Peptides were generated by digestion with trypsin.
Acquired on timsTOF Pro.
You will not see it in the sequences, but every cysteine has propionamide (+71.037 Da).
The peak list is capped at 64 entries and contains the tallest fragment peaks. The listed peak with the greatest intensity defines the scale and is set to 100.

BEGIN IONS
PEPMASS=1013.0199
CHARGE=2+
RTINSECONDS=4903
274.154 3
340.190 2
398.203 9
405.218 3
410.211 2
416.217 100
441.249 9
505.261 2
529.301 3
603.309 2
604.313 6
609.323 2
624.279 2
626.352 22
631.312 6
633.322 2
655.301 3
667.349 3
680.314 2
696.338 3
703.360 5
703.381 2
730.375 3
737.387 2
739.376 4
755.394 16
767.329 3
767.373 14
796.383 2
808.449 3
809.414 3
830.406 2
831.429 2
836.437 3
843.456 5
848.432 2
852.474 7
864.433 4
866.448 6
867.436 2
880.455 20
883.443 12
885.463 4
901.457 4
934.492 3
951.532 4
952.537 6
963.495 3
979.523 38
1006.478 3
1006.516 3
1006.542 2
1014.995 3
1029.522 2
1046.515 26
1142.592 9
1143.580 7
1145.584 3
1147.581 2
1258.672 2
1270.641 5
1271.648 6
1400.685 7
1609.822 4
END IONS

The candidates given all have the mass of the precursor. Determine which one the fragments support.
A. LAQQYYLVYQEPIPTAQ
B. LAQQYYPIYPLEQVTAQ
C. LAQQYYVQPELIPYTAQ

Option A. Matched b and y fragment ions: 16 for A, 6 for B and 6 for C.

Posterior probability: 99%
Fragment assignments: 416.217 y4, 529.301 y5, 626.352 y6, 755.394 y7, 883.443 y8, 1046.515 y9, 1145.584 y10, 1258.672 y11, 441.249 b4, 604.313 b5, 767.373 b6, 880.455 b7, 979.523 b8, 1142.592 b9, 1270.641 b10, 1609.822 b13, 398.203 y4-H2O, 609.323 y6-NH3, 737.387 y7-H2O, 739.376 a6, 951.532 a8, 1271.648 b10+i